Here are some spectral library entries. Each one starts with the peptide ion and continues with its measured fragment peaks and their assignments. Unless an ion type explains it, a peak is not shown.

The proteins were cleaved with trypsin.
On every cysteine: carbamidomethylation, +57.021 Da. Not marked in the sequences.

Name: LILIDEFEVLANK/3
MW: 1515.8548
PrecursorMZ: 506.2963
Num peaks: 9
243.145 23 y2-H2O+
244.133 34 y2-NH3+
261.160 100 y2+
332.194 69 y3+
340.257 27 b3+
445.279 65 y4+
544.356 47 y5+
673.393 29 y6+
1064.533 22 y9+
Confidence: firm, 99%